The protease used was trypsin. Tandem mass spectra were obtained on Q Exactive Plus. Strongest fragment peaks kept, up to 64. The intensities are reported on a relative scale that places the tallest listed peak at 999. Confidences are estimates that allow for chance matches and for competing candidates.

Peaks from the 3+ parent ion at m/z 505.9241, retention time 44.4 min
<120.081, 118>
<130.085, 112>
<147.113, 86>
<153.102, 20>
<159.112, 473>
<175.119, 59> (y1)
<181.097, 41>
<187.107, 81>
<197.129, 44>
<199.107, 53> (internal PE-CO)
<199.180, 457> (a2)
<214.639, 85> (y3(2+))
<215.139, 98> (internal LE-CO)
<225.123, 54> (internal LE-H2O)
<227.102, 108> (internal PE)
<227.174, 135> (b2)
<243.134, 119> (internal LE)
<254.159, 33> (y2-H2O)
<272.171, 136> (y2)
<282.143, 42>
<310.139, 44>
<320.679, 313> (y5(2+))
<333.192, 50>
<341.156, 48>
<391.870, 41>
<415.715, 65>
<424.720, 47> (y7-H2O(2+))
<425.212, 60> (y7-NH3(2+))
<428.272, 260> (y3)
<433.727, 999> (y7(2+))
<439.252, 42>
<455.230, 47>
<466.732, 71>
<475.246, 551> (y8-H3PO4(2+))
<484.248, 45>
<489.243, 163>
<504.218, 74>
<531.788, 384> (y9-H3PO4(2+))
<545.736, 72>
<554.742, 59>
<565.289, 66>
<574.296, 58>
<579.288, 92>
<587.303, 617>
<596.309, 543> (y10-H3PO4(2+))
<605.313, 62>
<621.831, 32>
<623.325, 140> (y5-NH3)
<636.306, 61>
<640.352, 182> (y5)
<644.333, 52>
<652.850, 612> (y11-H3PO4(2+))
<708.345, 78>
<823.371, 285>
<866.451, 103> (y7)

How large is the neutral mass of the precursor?
1514.750 Da, the result of (m/z minus 1.00728) times 3.

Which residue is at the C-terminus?
Arginine (R).

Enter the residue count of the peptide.
Length: 12 residues.

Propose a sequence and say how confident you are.
ILELT(+79.97)PEPDRPR 99%

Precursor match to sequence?
Calculation gives m/z 505.9237, hence an error of +0.7 ppm.